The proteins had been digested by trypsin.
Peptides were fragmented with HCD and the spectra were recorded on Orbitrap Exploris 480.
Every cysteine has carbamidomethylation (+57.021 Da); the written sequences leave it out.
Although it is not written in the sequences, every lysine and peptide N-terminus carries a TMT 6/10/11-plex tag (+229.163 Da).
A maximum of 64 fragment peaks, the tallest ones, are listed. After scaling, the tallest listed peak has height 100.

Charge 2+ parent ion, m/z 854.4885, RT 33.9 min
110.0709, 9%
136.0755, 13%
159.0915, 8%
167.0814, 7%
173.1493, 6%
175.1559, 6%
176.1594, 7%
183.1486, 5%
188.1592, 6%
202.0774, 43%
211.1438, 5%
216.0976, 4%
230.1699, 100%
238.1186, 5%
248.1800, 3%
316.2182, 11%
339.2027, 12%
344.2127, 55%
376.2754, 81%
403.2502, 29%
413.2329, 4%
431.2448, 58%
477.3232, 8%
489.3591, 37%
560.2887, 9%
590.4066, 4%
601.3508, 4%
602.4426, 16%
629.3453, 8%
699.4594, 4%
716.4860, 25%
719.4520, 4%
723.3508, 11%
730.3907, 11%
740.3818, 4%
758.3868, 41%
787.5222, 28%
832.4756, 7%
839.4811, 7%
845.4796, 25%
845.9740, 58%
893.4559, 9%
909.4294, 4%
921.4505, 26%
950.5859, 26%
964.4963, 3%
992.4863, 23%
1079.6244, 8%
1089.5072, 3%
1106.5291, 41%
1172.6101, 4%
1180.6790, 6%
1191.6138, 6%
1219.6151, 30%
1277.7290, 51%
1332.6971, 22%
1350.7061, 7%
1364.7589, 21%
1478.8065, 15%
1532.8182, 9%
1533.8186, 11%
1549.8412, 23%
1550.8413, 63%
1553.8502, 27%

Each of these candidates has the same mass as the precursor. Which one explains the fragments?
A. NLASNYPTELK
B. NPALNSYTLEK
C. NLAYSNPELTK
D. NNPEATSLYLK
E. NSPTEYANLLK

Option: E; peptide: NSPTEYANLLK. Matched b and y fragment ions: 7 for A, 5 for B, 7 for C, 6 for D and 19 for E.

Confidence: secure, 99%
Fragment assignments:
- 136.0755: imm Y
- 230.1699: intact tag
- 316.2182: a1
- 344.2127: b1
- 376.2754: y1
- 403.2502: a2
- 413.2329: b2-H2O
- 431.2448: b2
- 489.3591: y2
- 601.3508: a4
- 602.4426: y3
- 629.3453: b4
- 699.4594: y4-NH3
- 716.4860: y4
- 730.3907: a5
- 740.3818: b5-H2O
- 758.3868: b5
- 787.5222: y5
- 845.4796: parent-H2O^2
- 845.9740: parent-NH3^2
- 893.4559: a6
- 921.4505: b6
- 950.5859: y6
- 964.4963: a7
- 992.4863: b7
- 1079.6244: y7
- 1089.5072: b8-NH3
- 1106.5291: b8
- 1180.6790: y8
- 1191.6138: a9
- 1219.6151: b9
- 1277.7290: y9
- 1332.6971: b10
- 1364.7589: y10